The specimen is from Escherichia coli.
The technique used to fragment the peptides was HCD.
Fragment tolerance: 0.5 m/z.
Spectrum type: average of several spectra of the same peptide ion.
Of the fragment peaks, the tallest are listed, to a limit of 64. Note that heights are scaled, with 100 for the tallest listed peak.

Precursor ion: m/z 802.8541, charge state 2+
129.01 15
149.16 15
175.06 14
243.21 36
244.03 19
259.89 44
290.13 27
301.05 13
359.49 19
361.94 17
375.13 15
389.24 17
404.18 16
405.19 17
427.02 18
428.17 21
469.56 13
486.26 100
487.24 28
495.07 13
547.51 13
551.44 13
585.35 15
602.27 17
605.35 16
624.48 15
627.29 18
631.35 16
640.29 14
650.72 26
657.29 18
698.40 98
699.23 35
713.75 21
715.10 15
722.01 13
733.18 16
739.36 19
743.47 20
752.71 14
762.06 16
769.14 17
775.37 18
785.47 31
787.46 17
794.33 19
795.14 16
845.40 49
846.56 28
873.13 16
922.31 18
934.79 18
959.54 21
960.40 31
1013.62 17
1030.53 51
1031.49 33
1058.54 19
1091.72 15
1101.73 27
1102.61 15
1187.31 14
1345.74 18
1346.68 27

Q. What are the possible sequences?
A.
1. MQDEAANFPDPVDR, 0.99

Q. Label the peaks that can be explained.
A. y1 = 175.06, b2-NH3 = 243.21, y2 = 290.13, b3 = 375.13, y3 = 389.24, y4 = 486.26, y10++ = 551.44, y6 = 698.40, y6 isotope = 699.23, y7 = 845.40, y7 isotope = 846.56, y8 = 959.54, y9 = 1030.53, y9 isotope = 1031.49, y12 = 1345.74

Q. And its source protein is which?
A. RNA polymerase-binding transcription factor DksA (dksA, P0ABS1), residues 62 to 75.

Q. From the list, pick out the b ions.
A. b3.

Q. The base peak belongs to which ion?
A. That peak, m/z 486.26, is y4: the last 4 residues (PVDR), charge 1+.